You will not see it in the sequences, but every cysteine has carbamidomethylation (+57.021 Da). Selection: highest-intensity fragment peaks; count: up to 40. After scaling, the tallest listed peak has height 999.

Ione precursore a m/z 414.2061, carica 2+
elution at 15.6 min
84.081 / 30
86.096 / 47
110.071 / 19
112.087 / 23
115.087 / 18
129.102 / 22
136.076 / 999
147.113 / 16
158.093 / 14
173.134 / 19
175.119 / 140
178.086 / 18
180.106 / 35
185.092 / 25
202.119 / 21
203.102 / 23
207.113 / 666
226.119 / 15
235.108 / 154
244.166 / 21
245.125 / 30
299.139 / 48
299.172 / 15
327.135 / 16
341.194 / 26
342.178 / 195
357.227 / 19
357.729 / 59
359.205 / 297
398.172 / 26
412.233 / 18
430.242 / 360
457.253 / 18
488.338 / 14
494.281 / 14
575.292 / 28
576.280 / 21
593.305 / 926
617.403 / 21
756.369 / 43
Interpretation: AYYAPSR
Confidence in the match: almost certain, 99%
Mods: none; Elemental formula: C38H54N10O11; Theoretical neutral mass: 826.3974 Da; Precursor mass error: +0.4 ppm; Intensity explained: 90%; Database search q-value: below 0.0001; Protein match: Omega secalin, putative (TGME49_231960, S8EZU9); Species: Toxoplasma gondii
Identified fragments: imm R-17 at 112.087; imm Y at 136.076; y1-17 at 158.093; y1 at 175.119; internal PS at 185.092; a2 at 207.113; b2 at 235.108; y2-17 at 245.125; internal YY-28 at 299.139; internal YY at 327.135; y3-18 at 341.194; y3-17 at 342.178; y3 at 359.205; b3 at 398.172; y4-18 at 412.233; y4 at 430.242; y5-18 at 575.292; y5-17 at 576.280; y5 at 593.305; y6 at 756.369

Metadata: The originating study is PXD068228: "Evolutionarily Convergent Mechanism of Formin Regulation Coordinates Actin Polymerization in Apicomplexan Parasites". Species: Toxoplasma gondii ME49. The study asks how formin 1 (FRM1) in Toxoplasma gondii is positioned at the parasite apex and regulated during the switch from intracellular replication to motility. Proteins bound to beads, likely co-purifying with FRM1, were identified by mass spectrometry; this revealed a complex with a protein methyltransferase. Experimental condition: strain: ME49; extract: in-gel tryptic digest. The digesting enzyme was trypsin. Mass spectrometer: Orbitrap Eclipse.